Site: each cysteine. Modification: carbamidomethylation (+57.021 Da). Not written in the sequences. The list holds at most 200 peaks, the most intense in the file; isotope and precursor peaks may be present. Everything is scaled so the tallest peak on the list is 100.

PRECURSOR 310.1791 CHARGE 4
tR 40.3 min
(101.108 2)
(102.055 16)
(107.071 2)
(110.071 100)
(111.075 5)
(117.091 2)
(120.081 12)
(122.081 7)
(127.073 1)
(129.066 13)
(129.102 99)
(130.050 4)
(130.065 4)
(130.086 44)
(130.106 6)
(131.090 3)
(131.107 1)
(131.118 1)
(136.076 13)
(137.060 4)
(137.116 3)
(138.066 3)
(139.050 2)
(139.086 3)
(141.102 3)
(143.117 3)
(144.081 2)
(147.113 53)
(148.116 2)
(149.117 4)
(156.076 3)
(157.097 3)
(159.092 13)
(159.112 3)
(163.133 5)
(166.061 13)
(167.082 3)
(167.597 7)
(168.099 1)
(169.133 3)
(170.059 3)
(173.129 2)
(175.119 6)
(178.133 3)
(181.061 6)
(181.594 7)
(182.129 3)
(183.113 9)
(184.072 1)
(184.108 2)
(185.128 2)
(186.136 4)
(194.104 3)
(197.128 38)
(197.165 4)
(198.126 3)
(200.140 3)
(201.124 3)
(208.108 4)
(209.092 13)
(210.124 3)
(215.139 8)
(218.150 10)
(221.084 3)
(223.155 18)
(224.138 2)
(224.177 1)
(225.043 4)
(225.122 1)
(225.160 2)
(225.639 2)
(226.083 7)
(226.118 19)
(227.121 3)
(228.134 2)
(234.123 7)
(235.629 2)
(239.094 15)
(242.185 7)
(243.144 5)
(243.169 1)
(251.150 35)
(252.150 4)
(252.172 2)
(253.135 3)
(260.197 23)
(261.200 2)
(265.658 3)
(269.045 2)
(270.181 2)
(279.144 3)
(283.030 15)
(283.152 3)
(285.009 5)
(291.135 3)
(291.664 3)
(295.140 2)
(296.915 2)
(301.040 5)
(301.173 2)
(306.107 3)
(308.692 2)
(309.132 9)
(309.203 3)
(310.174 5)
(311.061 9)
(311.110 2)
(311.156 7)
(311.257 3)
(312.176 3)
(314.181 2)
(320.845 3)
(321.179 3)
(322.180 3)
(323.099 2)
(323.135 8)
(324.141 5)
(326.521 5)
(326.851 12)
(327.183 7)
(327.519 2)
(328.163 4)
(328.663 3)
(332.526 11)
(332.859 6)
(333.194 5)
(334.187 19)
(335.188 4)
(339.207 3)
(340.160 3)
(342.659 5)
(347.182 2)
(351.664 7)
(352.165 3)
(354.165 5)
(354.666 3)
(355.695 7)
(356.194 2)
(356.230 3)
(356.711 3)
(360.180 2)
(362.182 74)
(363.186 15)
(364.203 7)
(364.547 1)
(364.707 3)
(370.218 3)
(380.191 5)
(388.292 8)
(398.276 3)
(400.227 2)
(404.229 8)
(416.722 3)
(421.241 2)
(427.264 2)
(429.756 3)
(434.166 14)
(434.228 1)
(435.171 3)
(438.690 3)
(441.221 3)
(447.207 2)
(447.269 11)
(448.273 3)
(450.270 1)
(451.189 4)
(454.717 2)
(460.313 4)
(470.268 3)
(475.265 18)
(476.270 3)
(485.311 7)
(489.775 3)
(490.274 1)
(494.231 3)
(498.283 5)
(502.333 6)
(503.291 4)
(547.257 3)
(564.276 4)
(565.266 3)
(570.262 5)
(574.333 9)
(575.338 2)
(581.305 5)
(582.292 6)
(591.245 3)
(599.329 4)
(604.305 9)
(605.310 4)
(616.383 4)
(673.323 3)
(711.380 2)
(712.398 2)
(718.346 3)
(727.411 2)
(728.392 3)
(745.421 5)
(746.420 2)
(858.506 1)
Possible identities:
- EIHLENNKLK: 99%
Modifications: none
Formula: C54H92N16O17
Precursor error: +3.8 ppm
Explained intensity: 44%
Backbone bonds with an ion: 9 of 9
Source protein: Asporin (ASPN, Q9BXN1)
Residues: 293-302
Neutral mass: 1236.687 Da
Order taken from the database: none
Ion assignments:
101.108	K immonium
102.055	a1
110.071	H immonium
111.075	H immonium isotope
129.102	y1-H2O
130.086	y1-NH3
131.090	y1-NH3 isotope
147.113	y1
148.116	y1 isotope
181.594	b3-H2O 2+
186.136	y3-NH3 2+
215.139	a2
225.122	b2-H2O
242.185	y2-H2O
243.169	y2-NH3
260.197	y2
261.200	y2 isotope
332.526	y8 3+
332.859	y8 3+ isotope
333.194	y8 3+ 2nd isotope
356.230	int. NKL
362.182	b3-H2O
363.186	b3-H2O isotope
364.203	y6-H2O 2+
364.707	y6-H2O 2+ isotope
370.218	y9 3+
380.191	b3
388.292	y3
421.241	y7-NH3 2+
429.756	y7 2+
470.268	int. NNKL
475.265	b4-H2O
476.270	b4-H2O isotope
485.311	y4-NH3
489.775	y8-NH3 2+
490.274	y8-NH3 2+ isotope
498.283	y8 2+
502.333	y4
604.305	b5-H2O
605.310	b5-H2O isotope
616.383	y5
718.346	b6-H2O
727.411	y6-H2O
728.392	y6-NH3
745.421	y6
746.420	y6 isotope
858.506	y7

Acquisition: The sample originates from Homo sapiens. Sample conditions: material: breast tumour tissue (FFPE) spiked with super-SILAC mix. The proteins underwent trypsin digestion. Fragmentation | HCD.